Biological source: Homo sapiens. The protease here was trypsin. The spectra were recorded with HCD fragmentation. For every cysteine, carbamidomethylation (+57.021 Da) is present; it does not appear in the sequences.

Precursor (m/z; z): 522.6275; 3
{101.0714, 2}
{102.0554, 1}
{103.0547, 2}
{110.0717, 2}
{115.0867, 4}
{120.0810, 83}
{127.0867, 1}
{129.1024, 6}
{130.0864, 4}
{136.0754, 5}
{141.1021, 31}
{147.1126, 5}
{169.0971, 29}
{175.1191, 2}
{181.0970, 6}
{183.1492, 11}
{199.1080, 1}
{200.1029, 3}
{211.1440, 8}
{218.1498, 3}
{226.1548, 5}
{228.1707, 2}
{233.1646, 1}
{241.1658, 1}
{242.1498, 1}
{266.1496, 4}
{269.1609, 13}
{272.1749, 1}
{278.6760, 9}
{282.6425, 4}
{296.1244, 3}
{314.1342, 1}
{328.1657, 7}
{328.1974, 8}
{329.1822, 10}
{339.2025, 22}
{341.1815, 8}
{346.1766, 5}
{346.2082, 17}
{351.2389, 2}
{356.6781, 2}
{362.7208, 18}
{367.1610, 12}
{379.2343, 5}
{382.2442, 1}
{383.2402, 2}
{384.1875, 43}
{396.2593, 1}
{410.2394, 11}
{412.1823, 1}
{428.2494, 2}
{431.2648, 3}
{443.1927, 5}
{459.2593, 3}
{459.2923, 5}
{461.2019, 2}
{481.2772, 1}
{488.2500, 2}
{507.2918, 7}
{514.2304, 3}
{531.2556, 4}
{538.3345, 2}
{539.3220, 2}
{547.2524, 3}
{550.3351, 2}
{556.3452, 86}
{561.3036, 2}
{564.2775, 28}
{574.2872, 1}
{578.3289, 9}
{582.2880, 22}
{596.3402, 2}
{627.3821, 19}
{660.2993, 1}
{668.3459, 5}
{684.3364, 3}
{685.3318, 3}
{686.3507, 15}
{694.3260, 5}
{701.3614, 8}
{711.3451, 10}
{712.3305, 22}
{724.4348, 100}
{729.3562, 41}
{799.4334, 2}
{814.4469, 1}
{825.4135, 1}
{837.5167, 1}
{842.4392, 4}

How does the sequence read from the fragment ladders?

A neutral mass of 1564.861 Da follows from the precursor at m/z 522.6275 with charge 3+.

With water plus a proton (19.018) as the starting point, the y ladder from the C-terminus reads:
y1 147.1126: +128.0948 = K
y2 218.1498: +71.0372 = A
y3 346.2082: +128.0584 = Q
y4 459.2923: +113.0841 = L/I
y5 556.3452: +97.0529 = P
y6 627.3821: +71.0369 = A
y7 724.4348: +97.0527 = P
y8 837.5167: +113.0819 = L/I
From the last y ion to the whole peptide (MH+): 728.35 = a stretch of undetermined residues

b ladder as read from the N-terminus, with a proton (1.007) as the base:
b ion 269.1609: +268.1536 = a stretch of undetermined residues
b ion 384.1875: +115.0266 = D
b ion 582.2880: +198.1005 = a gap (could be P + T, in either order)
b ion 729.3562: +147.0682 = F
b ion 842.4392: +113.0830 = L/I

The steps fix {268.1536}D{198.1005}FLPAPLQAK, where a mass stands for residues that they leave open. I and L are not distinguished.

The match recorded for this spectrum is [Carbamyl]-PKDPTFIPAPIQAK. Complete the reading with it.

Gap 268.1536 -> [Carbamyl]-PK (268.154)
Gap 198.1005 -> PT (198.100)
The whole peptide comes to 1564.861 Da, against 1564.861 measured.

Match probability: 99%
Annotation: {"147.1126": "y1", "218.1498": "y2", "346.2082": "y3", "459.2923": "y4", "556.3452": "y5", "278.6760": "y5++", "627.3821": "y6", "724.4348": "y7", "362.7208": "y7++", "837.5167": "y8", "269.1609": "b2", "384.1875": "b3", "582.2880": "b5", "729.3562": "b6", "842.4392": "b7", "129.1024": "y1-H2O", "130.0864": "y1-NH3", "328.1974": "y3-H2O", "329.1822": "y3-NH3", "539.3220": "y5-NH3", "367.1610": "b3-NH3", "564.2775": "b5-H2O", "282.6425": "b5-H2O++", "711.3451": "b6-H2O", "712.3305": "b6-NH3", "825.4135": "b7-NH3", "241.1658": "a2", "701.3614": "a6", "814.4469": "a7", "141.1021": "int(PA-CO)", "169.0971": "int(PA)", "181.0970": "int(PT-H2O)", "183.1492": "int(IP-CO)", "199.1080": "int(PT)", "200.1029": "int(QA)", "211.1440": "int(IP)", "242.1498": "int(IQ)", "266.1496": "int(PAP)", "296.1244": "int(DPT-H2O)", "314.1342": "int(DPT)", "328.1657": "int(PTF-H2O)", "339.2025": "int(PIQ)", "341.1815": "int(KDP)", "346.1766": "int(PTF)", "379.2343": "int(IPAP)", "410.2394": "int(APIQ)", "459.2593": "int(PTFI)", "461.2019": "int(DPTF)", "507.2918": "int(PAPIQ)", "578.3289": "int(PAPIQA)", "101.0714": "Imm-Q", "120.0810": "Imm-F"}